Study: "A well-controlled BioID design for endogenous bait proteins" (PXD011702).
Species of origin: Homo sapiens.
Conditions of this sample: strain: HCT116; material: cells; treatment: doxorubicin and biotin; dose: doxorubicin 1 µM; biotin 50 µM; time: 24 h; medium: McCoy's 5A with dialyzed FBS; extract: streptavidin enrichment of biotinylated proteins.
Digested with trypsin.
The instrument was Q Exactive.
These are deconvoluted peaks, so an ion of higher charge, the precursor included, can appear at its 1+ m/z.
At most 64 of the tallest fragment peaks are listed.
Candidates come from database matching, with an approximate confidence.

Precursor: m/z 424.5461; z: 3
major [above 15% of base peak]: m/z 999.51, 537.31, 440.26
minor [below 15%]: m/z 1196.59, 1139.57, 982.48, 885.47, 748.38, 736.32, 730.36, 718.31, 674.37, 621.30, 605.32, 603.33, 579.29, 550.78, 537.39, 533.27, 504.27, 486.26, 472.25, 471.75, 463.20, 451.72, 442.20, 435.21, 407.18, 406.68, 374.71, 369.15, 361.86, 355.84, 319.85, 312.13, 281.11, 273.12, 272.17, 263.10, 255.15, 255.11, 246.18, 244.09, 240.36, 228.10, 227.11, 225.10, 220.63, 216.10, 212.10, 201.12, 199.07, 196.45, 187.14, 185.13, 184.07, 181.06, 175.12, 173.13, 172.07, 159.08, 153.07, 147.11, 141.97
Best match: GGGTGGPNHPPAPR (0.99)
PTMs: none
Calculated monoisotopic mass: 1270.6167 Da
Mass error: -0.2 ppm
Explained intensity: 70%
Bond coverage: 10 of 13
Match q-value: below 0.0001
Protein: Protein PRRC2A (PRRC2A, P48634)
Protein positions: 1067-1080
Precursor neutral mass: 1270.616 Da
Order taken from the database: P7-N8, P11-A12
Interpreted peaks: 537.31 -> y5, 999.51 -> y10, 440.26 -> y4, 1196.59 -> y13-H2O, 885.47 -> y8, 175.12 -> y1, 472.25 -> y9++ iso1, 1139.57 -> y12-H2O, 471.75 -> y9++, 982.48 -> y10-NH3, 216.10 -> internal-GGT, 159.08 -> internal-GT, 579.29 -> y12++, 212.10 -> internal-PN, 255.15 -> y2-NH3, 674.37 -> y6, 255.11 -> b4-H2O, 369.15 -> b6-H2O, 312.13 -> b5-H2O, 172.07 -> b3, 272.17 -> y2, 550.78 -> y11++, 273.12 -> b4, 220.63 -> y4++